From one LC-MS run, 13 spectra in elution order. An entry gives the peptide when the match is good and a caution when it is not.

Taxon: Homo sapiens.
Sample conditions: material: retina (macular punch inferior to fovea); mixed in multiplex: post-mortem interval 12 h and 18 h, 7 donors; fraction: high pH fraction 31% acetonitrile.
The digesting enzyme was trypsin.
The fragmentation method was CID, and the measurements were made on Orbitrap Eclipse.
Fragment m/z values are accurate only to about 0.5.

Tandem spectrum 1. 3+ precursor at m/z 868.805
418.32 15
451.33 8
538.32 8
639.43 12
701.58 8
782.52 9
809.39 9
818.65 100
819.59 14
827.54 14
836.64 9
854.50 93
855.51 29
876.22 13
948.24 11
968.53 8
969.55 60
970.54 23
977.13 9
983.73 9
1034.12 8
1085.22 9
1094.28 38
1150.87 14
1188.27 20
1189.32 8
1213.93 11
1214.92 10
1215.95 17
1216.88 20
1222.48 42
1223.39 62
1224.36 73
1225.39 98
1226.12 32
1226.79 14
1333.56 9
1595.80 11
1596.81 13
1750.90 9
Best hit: (tmtpro)-ISFSDDFSK(tmtpro)N(deam)GSATSK(tmtpro)
Assignment confidence: moderate
Peak annotations:
y1 451.33
y2 538.32
y3 639.43
y8(2+) 701.58
y13(2+) 977.13
y15(2+) 1094.28
b1 418.32
b12(2+) 948.24
b13(2+) 983.73
b14(2+) 1034.12
y15-18(2+) 1085.22
b9-18(2+) or y10-18(2+) 809.39
y10(2+) or b9(2+) 818.65
y6 or b5 854.50
y11(2+) or b10(2+) 876.22
y7 or b6 969.55
b10 or y11 1750.90

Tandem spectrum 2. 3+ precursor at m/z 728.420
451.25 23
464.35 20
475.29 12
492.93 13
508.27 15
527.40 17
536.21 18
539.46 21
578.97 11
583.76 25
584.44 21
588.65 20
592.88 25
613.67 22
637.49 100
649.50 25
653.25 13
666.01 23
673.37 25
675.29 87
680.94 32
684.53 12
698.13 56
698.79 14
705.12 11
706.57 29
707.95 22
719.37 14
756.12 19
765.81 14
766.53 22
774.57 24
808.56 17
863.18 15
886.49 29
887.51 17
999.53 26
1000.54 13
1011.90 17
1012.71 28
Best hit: (tmtpro)-ALVSHN(deam)GSLINVGSLLQR
Assignment confidence: strong
Mods: a TMTpro tag on the N-terminus and deamidation on N6 | Formula: C89[13C]7H164N26[15N]2O29 | Calculated mass: 2182.2395 Da | Matched intensity: 34% | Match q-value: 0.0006
Peak annotations:
y6 673.37
y8 886.49
y9 999.53
b4 675.29
b6(2+) 464.35
b7(2+) 492.93
b9(2+) 592.88
b10(2+) 649.50
b11(2+) 706.57
b12(2+) 756.12
y8 isotope 887.51
y9 isotope 1000.54

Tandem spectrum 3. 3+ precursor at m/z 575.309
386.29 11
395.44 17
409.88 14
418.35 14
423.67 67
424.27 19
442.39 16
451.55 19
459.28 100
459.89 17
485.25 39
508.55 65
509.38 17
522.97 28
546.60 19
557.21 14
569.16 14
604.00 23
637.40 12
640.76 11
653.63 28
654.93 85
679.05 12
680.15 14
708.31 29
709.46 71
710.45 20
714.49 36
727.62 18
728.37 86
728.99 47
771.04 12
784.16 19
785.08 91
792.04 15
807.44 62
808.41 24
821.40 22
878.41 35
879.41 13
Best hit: (tmtpro)-LYQHAVEYFLH
Assignment confidence: very strong
Mods: a TMTpro tag on the N-terminus | Formula: C77[13C]7H119N17[15N]2O20 | Calculated mass: 1722.9054 Da | Matched intensity: 60% | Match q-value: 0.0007
Peak annotations:
y5 708.31
y6 807.44
y7 878.41
y8(2+) 508.55
b1 418.35
b3 709.46
b4(2+) 423.67
b5(2+) 459.28
b8(2+) 654.93
b9(2+) 728.37
b10(2+) 785.08
b3 isotope 710.45
y6 isotope 808.41
y7 isotope 879.41

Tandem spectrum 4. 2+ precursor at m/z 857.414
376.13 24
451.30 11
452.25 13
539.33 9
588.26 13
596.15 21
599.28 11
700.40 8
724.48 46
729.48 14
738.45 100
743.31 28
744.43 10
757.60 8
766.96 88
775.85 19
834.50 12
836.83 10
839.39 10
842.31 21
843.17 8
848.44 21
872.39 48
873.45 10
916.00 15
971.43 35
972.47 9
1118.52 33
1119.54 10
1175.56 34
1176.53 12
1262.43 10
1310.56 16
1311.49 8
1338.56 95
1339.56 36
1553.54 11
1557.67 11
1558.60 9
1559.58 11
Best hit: (tmtpro)-FFTGDVFGYHGY
Assignment confidence: very strong
Mods: a TMTpro tag on the N-terminus | Formula: C78[13C]7H109N15[15N]2O21 | Calculated mass: 1712.8159 Da | Matched intensity: 77% | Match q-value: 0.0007
Peak annotations:
y3 376.13
y4 539.33
y5 596.15
y6 743.31
y7 842.31
y11 1262.43
b1 452.25
b2 599.28
b3 700.40
b5 872.39
b6 971.43
b7 1118.52
b8 1175.56
b9 1338.56
b10(2+) 738.45
b11(2+) 766.96
a4 or b10-18(2+) 729.48
prec-18(2+) 848.44
y6 isotope 744.43
y7 isotope 843.17
b5 isotope 873.45
b6 isotope 972.47
b7 isotope 1119.54
b8 isotope 1176.53
b9 isotope 1339.56

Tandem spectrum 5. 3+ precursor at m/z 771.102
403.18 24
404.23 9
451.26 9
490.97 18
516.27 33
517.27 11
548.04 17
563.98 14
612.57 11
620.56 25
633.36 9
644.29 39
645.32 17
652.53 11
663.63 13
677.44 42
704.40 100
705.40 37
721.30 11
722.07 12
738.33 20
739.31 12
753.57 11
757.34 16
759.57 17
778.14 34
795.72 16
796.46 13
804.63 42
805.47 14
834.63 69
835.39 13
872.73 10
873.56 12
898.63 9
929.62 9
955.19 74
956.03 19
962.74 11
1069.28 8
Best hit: (tmtpro)-VASAAPPLDLSDLLQLNNR
Assignment confidence: strong
Mods: a TMTpro tag on the N-terminus | Formula: C95[13C]7H172N26[15N]2O32 | Calculated mass: 2310.2868 Da | Matched intensity: 64% | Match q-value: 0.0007
Peak annotations:
y3 403.18
y4 516.27
y5 644.29
y6 757.34
y14(2+) 804.63
b4 633.36
b5 704.40
b9(2+) 563.98
b10(2+) 620.56
b12(2+) 721.30
b13(2+) 778.14
b14(2+) 834.63
b16(2+) 955.19
b18(2+) 1069.28
b15(2+) or b7 898.63
y4 isotope 517.27
y5 isotope 645.32
b5 isotope 705.40

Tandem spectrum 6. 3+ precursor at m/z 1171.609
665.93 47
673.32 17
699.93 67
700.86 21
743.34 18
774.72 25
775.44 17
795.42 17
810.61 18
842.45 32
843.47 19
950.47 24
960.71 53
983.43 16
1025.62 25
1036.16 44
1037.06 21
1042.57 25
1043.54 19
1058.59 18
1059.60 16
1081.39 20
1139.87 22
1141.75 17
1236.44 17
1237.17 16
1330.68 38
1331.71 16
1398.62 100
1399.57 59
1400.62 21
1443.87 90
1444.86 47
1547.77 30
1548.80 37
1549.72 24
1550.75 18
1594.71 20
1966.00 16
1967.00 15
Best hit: (tmtpro)-QFYVSIQPPVGELMAPVFM(ox)SENEFK(tmtpro) selected as M+1
Assignment confidence: very weak
Next best: (tmtpro)-QFYVSIQPPVGELMAPVFM(ox)SEN(deam)EFK(tmtpro) - very weak
The extra dalton could be deamidation or an isotope peak.
Peak annotations for the leading candidate:
y10 1547.77
y10(2+) 774.72
b3 743.34
b4 842.45
b6 1042.57
b15(2+) 983.43
b17(2+) 1081.39
b4 isotope 843.47
b6 isotope 1043.54

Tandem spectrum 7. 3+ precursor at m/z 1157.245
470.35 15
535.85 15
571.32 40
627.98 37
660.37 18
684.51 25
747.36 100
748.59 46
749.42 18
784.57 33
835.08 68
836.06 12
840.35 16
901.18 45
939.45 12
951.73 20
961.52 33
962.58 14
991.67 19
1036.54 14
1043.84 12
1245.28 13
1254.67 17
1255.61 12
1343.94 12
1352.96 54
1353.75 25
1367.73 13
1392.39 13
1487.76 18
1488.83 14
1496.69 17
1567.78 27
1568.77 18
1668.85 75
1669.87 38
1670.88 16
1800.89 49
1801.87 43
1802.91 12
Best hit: (tmtpro)-M(ox)GMEAVMALLEATPDTPAC(cam)VVTLSGNQSVR selected as M+1
Assignment confidence: weak
Next best: (tmtpro)-MGM(ox)EAVMALLEATPDTPAC(cam)VVTLSGNQSVR selected as M+1 - very weak
Too few site-determining ions to place the modification firmly.
Peak annotations for the leading candidate:
y6 660.37
y7 747.36
y9 961.52
y14 1487.76
y17 1800.89
y17(2+) 901.18
y18(2+) 951.73
b5 840.35
b6 939.45
b6(2+) 470.35
b7(2+) 535.85
b8(2+) 571.32
b9 1254.67
b9(2+) 627.98
b10 1367.73
b10(2+) 684.51
b11 1496.69
b12 1567.78
b12(2+) 784.57
b13 1668.85
b13(2+) 835.08
b16(2+) 991.67
b23-18(2+) 1352.96
y9 isotope 962.58
b9 isotope 1255.61
y14 isotope 1488.83
b12 isotope 1568.77
b13 isotope 1669.87
y17 isotope 1801.87

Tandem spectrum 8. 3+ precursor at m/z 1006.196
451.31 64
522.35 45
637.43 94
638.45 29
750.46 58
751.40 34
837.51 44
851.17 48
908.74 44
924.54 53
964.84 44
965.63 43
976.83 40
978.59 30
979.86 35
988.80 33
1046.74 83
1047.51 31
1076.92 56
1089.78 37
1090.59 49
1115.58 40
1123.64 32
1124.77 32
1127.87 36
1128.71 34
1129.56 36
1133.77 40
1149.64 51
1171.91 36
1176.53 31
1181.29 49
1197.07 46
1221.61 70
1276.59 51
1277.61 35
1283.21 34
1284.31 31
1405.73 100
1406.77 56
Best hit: (tmtpro)-IYC(cam)M(ox)LGAFEPVVDLYSSLDAK(tmtpro) selected as M+1
Assignment confidence: very strong
Mods: a TMTpro tag on the N-terminus, carbamidomethylation on C3, oxidation on M4 and a TMTpro tag on K21 | Formula: C125[13C]14H217N25[15N]4O40S2 | Calculated mass: 3014.5630 Da | Matched intensity: 56% | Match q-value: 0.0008
Peak annotations:
y1 451.31
y2 522.35
y3 637.43
y4 750.46
y5 837.51
y6 924.54
y15(2+) 979.86
b7 1129.56
b8 1276.59
b9 1405.73
b12(2+) 851.17
b13(2+) 908.74
b15(2+) 1046.74
b17(2+) 1133.77
b20(2+) 1283.21
b18-18(2+) 1181.29
y3 isotope 638.45
y4 isotope 751.40
b8 isotope 1277.61
b9 isotope 1406.77

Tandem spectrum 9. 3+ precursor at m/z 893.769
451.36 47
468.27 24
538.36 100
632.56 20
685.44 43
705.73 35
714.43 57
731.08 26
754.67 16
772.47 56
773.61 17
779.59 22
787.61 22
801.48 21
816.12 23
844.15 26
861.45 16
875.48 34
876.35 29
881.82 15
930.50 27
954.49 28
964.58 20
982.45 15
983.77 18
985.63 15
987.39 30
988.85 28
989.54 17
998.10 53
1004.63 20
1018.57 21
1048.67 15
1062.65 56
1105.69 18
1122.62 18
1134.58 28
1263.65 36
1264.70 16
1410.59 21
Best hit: (tmtpro)-YFVSEGFEFFC(triox)AQSFSK(tmtpro)
Assignment confidence: strong
Mods: a TMTpro tag on the N-terminus, trioxidation on C11 and a TMTpro tag on K17 | Formula: C113[13C]14H177N21[15N]4O36S | Calculated mass: 2678.2860 Da | Matched intensity: 71%
Peak annotations:
y1 451.36
y2 538.36
y3 685.44
y4 772.47
y7 1122.62
y12(2+) 875.48
y14(2+) 983.77
b1 468.27
b3 714.43
b4 801.48
b5 930.50
b6 987.39
b7 1134.58
b8 1263.65
b8(2+) 632.56
b9 1410.59
b9(2+) 705.73
b10(2+) 779.59
b14(2+) 998.10
b14-18(2+) 988.85
b15-18(2+) 1062.65
b13(2+) or y6-17 954.49
b8 isotope 1264.70

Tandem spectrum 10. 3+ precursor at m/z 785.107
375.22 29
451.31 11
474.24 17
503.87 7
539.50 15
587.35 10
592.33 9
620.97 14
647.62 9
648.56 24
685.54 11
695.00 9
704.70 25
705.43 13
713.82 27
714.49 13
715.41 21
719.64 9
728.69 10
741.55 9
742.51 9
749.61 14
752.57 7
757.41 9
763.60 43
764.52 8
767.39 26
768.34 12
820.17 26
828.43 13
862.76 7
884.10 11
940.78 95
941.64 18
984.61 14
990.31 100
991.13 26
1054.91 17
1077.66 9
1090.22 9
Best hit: (tmtpro)-LVVGGFEAYEGVLQLVEAR
Assignment confidence: strong
Mods: a TMTpro tag on the N-terminus | Formula: C102[13C]7H174N24[15N]2O31 | Calculated mass: 2352.3014 Da | Matched intensity: 62% | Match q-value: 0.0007
Peak annotations:
y3 375.22
y4 474.24
y5 587.35
y6 715.41
y7 828.43
y9 984.61
b7(2+) 503.87
b8 1077.66
b9(2+) 620.97
b10(2+) 685.54
b11(2+) 713.82
b12(2+) 763.60
b13(2+) 820.17
b14(2+) 884.10
b15(2+) 940.78
b16(2+) 990.31
b17(2+) 1054.91
b18(2+) 1090.22

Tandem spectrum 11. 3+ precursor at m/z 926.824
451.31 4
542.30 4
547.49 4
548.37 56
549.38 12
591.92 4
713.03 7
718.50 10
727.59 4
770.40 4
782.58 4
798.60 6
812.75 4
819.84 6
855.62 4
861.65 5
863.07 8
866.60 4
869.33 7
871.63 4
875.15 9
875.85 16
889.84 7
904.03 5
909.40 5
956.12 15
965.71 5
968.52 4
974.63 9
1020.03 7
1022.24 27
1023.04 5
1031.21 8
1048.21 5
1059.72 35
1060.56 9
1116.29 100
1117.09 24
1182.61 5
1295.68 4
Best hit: (tmtpro)-N(deam)SEVYQEVQAMFDTLGIPK(tmtpro)
Assignment confidence: weak
Next best: (tmtpro)-NSEVYQEVQ(deam)AMFDTLGIPK(tmtpro) - very weak; (tmtpro)-NSEVYQ(deam)EVQAMFDTLGIPK(tmtpro) - very weak
Too few site-determining ions to place the modification firmly.
Peak annotations for the leading candidate:
y1 451.31
y2 548.37
y4 718.50
y12(2+) 812.75
b10(2+) 727.59
b12(2+) 866.60
b14(2+) 974.63
b15(2+) 1031.21
b16(2+) 1059.72
b17(2+) 1116.29
b15-18(2+) 1022.24
y2 isotope 549.38

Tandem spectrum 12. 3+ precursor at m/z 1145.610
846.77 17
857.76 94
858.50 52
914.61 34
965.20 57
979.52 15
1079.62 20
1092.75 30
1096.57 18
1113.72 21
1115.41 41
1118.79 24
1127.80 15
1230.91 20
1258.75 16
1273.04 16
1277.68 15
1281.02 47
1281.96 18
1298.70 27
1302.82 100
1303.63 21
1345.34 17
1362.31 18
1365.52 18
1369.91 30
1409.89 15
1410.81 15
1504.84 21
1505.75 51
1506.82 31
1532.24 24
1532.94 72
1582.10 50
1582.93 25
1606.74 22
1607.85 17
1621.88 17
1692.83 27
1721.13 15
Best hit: (tmtpro)-GQFGWVSELANQAPETEIIFNSIQVVPR selected as M+1
Assignment confidence: weak
Peak annotations:
y23(2+) 1277.68
b6 979.52
b12 1621.88
b13 1692.83
b25(2+) 1532.24
b26(2+) 1582.10
b23-18(2+) 1409.89

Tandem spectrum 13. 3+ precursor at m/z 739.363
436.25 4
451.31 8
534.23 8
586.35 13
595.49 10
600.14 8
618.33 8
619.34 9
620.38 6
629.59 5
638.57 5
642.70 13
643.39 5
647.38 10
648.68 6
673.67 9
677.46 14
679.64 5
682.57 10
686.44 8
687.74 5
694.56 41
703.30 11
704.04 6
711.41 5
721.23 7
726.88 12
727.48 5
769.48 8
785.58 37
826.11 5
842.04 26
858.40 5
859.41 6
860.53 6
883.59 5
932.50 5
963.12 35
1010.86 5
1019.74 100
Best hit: (tmtpro)-MPC(cam)AEDYLSVVLNQLC(cam)
Assignment confidence: strong
Mods: a TMTpro tag on the N-terminus, carbamidomethylation on C3 and carbamidomethylation on C16 | Formula: C89[13C]7H155N21[15N]2O30S3 | Calculated mass: 2215.0648 Da | Matched intensity: 55% | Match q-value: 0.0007
Peak annotations:
y4 534.23
y5 647.38
y8 932.50
b1 436.25
b7(2+) 586.35
b8(2+) 642.70
b9(2+) 686.44
b11(2+) 785.58
b12(2+) 842.04
b14(2+) 963.12
b15(2+) 1019.74
b9-18(2+) 677.46